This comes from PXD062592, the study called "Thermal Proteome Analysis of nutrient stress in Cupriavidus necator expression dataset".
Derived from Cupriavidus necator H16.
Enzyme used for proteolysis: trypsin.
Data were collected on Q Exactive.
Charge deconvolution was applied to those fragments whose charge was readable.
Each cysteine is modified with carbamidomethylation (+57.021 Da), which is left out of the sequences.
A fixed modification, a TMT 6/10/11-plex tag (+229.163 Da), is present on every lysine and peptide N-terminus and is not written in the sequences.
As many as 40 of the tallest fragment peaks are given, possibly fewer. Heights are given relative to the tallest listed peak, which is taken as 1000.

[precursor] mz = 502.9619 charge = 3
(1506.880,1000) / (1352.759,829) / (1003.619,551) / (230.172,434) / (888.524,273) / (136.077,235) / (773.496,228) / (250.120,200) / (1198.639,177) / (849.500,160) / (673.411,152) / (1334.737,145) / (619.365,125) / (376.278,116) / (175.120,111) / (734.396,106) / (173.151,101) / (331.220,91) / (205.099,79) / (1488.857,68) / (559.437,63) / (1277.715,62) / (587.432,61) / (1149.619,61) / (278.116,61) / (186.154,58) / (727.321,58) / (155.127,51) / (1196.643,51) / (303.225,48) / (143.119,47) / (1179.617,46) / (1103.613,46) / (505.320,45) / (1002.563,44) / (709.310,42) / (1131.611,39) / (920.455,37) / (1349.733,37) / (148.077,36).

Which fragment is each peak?
376.278 y_1 +K | 505.320 y_2 +E | 619.365 y_3 +N | 734.396 y_4 +D | 920.455 y_6 +AD | 587.432 b_1 +K | 773.496 b_3 +AD | 888.524 b_4 +D | 1002.563 b_5 +N | 1131.611 b_6 +E | 559.437 a_1 | 1103.613 a_6 | 1506.880 precursor | 230.172 whole tag

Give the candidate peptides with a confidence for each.
  KADDNEK, probability 99%